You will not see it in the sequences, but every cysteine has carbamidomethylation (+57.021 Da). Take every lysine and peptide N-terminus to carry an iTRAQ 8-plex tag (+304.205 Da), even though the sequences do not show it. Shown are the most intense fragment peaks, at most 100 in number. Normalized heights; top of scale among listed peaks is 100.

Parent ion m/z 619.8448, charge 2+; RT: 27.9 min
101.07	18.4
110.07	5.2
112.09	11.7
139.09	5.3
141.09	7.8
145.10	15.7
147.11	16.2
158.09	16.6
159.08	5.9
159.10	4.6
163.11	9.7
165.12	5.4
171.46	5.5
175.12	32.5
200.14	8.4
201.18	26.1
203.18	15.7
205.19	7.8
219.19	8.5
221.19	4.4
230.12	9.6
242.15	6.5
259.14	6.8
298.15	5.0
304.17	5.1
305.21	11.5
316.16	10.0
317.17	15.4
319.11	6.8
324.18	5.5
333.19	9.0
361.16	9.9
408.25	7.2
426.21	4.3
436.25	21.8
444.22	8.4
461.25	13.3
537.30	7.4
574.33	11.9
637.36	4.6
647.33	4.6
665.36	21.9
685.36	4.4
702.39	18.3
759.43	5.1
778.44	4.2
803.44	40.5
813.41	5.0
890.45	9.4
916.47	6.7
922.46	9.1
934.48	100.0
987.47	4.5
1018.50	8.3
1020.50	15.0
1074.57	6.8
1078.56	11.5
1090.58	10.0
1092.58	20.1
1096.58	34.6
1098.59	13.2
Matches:
* MTQLQGTR, probability 99%
Chemical formula: C44[13C]7H91N16[15N]O16S; Precursor error: -0.4 ppm; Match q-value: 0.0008; Measured neutral mass: 1237.675 Da; Stretches of unproven order: G6-T7
Peak identities: y1 +R (175.12); y3 +GT (333.19); y4 +Q (461.25); y5 +L (574.33); y6 +Q (702.39); y7 +T (803.44); b1 +M (436.25); b2 +T (537.30); b3 +Q (665.36); b4 +L (778.44); y1-NH3 (158.09); y2-NH3 (259.14); y3-NH3 (316.16); y4-NH3 (444.22); y6-NH3 (685.36); a1 (408.25); a3 (637.36); immonium Q (101.07); immonium R-NH3 (112.09); whole tag (305.21)

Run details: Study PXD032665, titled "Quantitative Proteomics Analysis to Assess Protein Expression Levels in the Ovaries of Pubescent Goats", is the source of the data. This one is from Capra hircus. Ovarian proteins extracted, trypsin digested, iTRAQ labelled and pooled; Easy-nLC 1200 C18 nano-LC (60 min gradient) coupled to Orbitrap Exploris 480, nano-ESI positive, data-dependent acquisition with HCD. Protease: trypsin.